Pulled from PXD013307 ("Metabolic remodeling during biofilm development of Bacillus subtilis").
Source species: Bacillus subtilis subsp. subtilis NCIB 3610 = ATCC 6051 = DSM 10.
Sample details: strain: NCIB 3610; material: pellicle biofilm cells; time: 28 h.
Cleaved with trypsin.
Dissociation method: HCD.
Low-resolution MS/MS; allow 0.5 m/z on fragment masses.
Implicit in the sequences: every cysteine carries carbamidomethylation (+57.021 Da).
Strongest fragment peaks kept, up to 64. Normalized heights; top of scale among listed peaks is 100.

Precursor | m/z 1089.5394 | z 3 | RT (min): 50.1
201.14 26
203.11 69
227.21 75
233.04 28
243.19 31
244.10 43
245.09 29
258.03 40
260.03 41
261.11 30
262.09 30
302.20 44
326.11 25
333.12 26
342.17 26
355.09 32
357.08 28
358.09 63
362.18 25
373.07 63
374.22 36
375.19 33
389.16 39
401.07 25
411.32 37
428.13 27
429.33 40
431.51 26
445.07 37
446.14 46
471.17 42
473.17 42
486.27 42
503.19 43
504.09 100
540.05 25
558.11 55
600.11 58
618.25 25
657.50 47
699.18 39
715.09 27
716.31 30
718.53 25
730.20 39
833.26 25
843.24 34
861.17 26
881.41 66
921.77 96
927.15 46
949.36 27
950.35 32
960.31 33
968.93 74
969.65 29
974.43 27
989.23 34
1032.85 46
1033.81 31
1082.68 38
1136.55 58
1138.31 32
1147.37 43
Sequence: MAGEDPEMIEVKPGYTVGLLFNKEDQVEK, 0.99
Mods: none; Elemental formula: C144H228N34O48S2; Calculated monoisotopic mass: 3265.5887 Da; Precursor mass error: +2.4 ppm; Protein's organism: Bacillus subtilis; Observed mass: 3265.596 Da
Assigned peaks:
- y3, 375.19
- y4, 503.19
- y5, 618.25
- y9, 1136.55
- y17 2+, 968.93
- y18 2+, 1032.85
- y19 2+, 1082.68
- y20 2+, 1147.37
- b2, 203.11
- b3, 260.03
- b4, 389.16
- b5, 504.09
- b7, 730.20
- b8, 861.17
- b9, 974.43
- y3-H2O, 357.08
- b8-H2O, 843.24
- a8, 833.26